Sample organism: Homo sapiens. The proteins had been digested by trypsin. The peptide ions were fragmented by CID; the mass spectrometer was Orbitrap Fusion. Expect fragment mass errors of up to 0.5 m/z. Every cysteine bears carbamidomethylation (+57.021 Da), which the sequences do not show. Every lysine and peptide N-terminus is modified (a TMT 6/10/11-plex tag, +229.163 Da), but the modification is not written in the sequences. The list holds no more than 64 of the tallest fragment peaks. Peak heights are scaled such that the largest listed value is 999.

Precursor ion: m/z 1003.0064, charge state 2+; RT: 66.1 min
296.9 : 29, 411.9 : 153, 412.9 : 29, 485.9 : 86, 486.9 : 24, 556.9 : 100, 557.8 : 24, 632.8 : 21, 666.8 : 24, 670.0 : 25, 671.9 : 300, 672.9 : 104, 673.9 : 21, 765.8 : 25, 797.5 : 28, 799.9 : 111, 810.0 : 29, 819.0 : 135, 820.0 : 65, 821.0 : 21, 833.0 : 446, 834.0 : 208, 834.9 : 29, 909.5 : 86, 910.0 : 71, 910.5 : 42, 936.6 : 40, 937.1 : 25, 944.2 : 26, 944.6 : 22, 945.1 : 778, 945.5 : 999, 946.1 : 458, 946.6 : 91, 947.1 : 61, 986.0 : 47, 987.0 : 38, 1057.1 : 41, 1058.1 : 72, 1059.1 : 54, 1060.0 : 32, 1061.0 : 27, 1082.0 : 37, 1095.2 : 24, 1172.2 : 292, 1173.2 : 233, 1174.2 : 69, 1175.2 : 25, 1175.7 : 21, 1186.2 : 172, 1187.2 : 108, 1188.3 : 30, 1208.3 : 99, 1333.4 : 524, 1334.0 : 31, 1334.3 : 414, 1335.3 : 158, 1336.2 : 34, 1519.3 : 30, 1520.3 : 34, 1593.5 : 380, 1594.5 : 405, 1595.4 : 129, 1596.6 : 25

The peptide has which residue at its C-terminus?
Proline, symbol P.

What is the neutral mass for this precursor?
Taking the proton mass 1.00728 off the m/z and then multiplying by 2 gives 2003.998 Da.

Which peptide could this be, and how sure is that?
QQPSYPQQFPYPQAP [confident]

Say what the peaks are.
y3-H2O (296.9), y4 (411.9), y4 isotope (412.9), b2 (485.9), b2 isotope (486.9), y5-H2O (556.9), y5-H2O isotope (557.8), b4 (670.0), y6 (671.9), y6 isotope (672.9), y7 (819.0), y7 isotope (820.0), b5 (833.0), b5 isotope (834.0), y10 (1172.2), y10 isotope (1173.2), b8 (1186.2), b8 isotope (1187.2), b9 (1333.4), y11 (1335.3), y11 isotope (1336.2), y13 (1519.3), y13 isotope (1520.3), b11 (1593.5), b11 isotope (1594.5)